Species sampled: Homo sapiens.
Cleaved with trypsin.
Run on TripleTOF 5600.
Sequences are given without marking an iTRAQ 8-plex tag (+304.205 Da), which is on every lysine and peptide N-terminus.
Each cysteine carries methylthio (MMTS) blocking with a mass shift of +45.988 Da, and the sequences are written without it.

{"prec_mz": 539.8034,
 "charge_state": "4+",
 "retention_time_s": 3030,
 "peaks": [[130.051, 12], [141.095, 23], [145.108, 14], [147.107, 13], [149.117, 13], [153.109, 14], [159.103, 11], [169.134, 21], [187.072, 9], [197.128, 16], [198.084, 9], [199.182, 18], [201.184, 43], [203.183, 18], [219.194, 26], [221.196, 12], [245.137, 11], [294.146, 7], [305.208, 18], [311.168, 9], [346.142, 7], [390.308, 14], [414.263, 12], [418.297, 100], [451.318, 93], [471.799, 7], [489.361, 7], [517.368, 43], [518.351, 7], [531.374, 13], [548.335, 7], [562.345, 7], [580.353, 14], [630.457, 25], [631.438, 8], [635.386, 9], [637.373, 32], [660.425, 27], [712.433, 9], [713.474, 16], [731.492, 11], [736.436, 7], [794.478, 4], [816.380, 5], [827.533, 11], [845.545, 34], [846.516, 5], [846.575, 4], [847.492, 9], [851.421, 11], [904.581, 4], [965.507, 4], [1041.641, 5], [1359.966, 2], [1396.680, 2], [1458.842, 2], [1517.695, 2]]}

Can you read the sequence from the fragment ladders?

From precursor m/z 539.8034 and charge 4+, the neutral mass comes to 2155.184 Da.

For the y series, read from the C-terminus and start from water plus a proton (19.018):
y1 451.318: +432.300 = K(+304.21)
y2 580.353: +129.035 = E
y3 637.373: +57.020 = G
y4 736.436: +99.063 = V
Interval from the last y ion to the full peptide (MH+): 1419.76 = a gap of unknown composition

The b series goes from the N-terminus, and its starting value is a proton (1.007):
b1 418.297: +417.290 = L/I with the terminal +304.21
b2 517.368: +99.071 = V
b3 630.457: +113.089 = L/I
b4 731.492: +101.035 = T
b5 845.545: +114.053 = N

Joining the ladders at b 845.545 and y 736.436: 575.22 = a gap of unknown composition

Combined: LVLTN<575.22>VGEK. These steps give only the mass of each gap. L = Leu or Ile.

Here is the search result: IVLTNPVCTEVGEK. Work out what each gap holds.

PVC(+45.99)TE weighs 575.208, for the gap of 575.22.
Whole peptide: calculated 2155.184 Da, measured 2155.184.

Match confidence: 0.99
Labelled peaks: 169.134 (internal PV-CO) | 187.072 (internal GE) | 197.128 (internal PV) | 311.168 (internal NPV) | 390.308 (a1+) | 418.297 (b1+) | 451.318 (y1+) | 489.361 (a2+) | 517.368 (b2+) | 562.345 (y2-H2O+) | 580.353 (y2+) | 630.457 (b3+) | 637.373 (y3+) | 713.474 (b4-H2O+) | 731.492 (b4+) | 736.436 (y4+) | 827.533 (b5-H2O+) | 845.545 (b5+) | 847.492 (y5-H2O+) | 1041.641 (b7+)